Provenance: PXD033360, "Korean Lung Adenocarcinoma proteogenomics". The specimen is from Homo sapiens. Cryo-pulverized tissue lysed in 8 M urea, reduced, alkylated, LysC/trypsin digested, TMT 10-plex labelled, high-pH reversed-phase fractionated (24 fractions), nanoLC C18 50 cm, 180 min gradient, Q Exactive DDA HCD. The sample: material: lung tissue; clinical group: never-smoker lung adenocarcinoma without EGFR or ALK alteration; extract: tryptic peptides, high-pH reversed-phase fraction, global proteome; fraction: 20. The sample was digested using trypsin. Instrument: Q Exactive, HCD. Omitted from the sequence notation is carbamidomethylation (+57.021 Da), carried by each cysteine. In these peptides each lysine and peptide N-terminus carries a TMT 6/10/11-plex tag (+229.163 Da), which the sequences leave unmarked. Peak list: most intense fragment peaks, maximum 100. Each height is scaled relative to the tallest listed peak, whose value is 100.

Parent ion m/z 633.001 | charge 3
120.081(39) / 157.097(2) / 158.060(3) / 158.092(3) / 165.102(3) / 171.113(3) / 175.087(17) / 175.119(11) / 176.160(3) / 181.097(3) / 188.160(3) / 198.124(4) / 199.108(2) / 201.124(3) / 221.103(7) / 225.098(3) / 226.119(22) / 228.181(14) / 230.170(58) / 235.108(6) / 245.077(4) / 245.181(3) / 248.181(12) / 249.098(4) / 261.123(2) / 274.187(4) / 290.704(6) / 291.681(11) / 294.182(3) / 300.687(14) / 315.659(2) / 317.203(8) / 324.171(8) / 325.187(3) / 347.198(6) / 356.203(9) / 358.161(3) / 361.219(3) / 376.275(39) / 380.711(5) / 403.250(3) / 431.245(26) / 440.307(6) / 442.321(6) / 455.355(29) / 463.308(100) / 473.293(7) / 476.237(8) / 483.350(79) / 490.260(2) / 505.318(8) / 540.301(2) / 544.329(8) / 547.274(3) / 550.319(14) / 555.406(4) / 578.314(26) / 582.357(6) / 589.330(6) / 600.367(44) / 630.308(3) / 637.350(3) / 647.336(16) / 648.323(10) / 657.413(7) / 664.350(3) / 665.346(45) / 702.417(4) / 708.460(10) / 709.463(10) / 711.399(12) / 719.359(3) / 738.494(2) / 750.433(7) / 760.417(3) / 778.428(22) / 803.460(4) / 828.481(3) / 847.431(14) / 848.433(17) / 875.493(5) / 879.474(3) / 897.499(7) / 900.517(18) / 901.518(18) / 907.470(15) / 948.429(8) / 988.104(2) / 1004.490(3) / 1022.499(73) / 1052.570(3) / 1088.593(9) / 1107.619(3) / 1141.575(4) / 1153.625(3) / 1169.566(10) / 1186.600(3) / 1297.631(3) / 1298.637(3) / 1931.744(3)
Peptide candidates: {"SNFSLEDFQHSK": 0.99}
Modified residues: only the fixed ones
Molecular formula: C79[13C]8H131N19[15N]2O26
Monoisotopic mass: 1895.9783 Da
Explained intensity: 57%
Backbone bonds with an ion: 11 of 11
From protein: 3-keto-steroid reductase/17-beta-hydroxysteroid dehydrogenase 7 (HSD17B7, P56937)
Organism: Homo sapiens
Residues whose order the peaks leave open: none
Peak identities: y1 (376.275) | y2 (463.308) | y3 (600.367) | y3^2 (300.687) | y5 (875.493) | b1 (317.203) | b2 (431.245) | b3 (578.314) | b4 (665.346) | b5 (778.428) | b6 (907.470) | b7 (1022.499) | b8 (1169.566) | b9 (1297.631) | y3-H2O (582.357) | y3-H2O^2 (291.681) | y4-NH3 (711.399) | y4-NH3^2 (356.203) | b4-H2O (647.336) | b4-NH3 (648.323) | b5-H2O (760.417) | b7-H2O (1004.490) | a2 (403.250) | a3 (550.319) | a4 (637.350) | a5 (750.433) | a6 (879.474) | a8 (1141.575) | int(SL) (201.124) | int(HS) (225.098) | int(FS) (235.108) | int(ED) (245.077) | int(LED) (358.161) | imm(F) (120.081) | cleaved tag (230.170) | b9 13C (1298.637)